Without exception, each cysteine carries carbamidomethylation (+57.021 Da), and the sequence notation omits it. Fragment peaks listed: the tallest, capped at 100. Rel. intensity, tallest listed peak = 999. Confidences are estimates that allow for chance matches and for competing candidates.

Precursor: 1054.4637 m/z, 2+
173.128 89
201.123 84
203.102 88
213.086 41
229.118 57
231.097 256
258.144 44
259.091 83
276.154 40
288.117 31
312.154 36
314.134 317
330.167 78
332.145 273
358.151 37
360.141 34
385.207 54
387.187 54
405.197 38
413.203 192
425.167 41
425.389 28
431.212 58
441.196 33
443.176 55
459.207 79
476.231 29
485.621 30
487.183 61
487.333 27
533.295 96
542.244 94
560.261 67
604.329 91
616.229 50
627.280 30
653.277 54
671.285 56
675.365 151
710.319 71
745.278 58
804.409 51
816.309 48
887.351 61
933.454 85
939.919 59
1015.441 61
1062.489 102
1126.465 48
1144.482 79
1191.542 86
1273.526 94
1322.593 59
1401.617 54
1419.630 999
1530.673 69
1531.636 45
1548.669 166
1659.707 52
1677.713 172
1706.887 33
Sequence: TETVEEPMEEEEAAKEEK, probability 99%
Mods: none
Error: -1.1 ppm
Intensity explained: 83%
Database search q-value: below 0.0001
Source protein: Endoplasmin (HSP90B1, P14625)
Position in protein: 286-303
Species: Homo sapiens
Neutral mass: 2106.913 Da
Order not fixed by the main ion series: T1-E2, E17-K18
Peak assignments: 276.154 = y2 | 405.197 = y3 | 533.295 = y4 | 604.329 = y5 | 675.365 = y6 | 804.409 = y7 | 933.454 = y8 | 1062.489 = y9 | 1191.542 = y10 | 1322.593 = y11 | 1419.630 = y12 | 710.319 = y12(2+) | 1548.669 = y13 | 1677.713 = y14 | 231.097 = b2 | 332.145 = b3 | 431.212 = b4 | 560.261 = b5 | 258.144 = y2-H2O | 387.187 = y3-H2O | 653.277 = y11-NH3(2+) | 1401.617 = y12-H2O | 1530.673 = y13-H2O | 1531.636 = y13-NH3 | 1659.707 = y14-H2O | 213.086 = b2-H2O | 314.134 = b3-H2O | 413.203 = b4-H2O | 542.244 = b5-H2O | 671.285 = b6-H2O | 203.102 = a2 | 173.128 = internal TV-CO | 201.123 = internal TV | 229.118 = internal VE | 259.091 = internal EE | 312.154 = internal ETV-H2O | 330.167 = internal ETV | 459.207 = internal ETVE | 487.183 = internal EEPM | 616.229 = internal PMEEE

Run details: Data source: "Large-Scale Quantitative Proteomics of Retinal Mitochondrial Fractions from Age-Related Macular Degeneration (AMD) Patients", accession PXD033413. Species sampled: Homo sapiens. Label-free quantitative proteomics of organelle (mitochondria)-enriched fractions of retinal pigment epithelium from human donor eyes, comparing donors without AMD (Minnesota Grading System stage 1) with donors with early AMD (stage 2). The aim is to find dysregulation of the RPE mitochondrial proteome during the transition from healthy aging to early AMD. Experimental condition: material: retinal pigment epithelium, organelle-enriched fraction; clinical group: early AMD (Minnesota Grading System stage 2). Proteins were proteolysed with trypsin. Acquisition instrument: Orbitrap Fusion Lumos.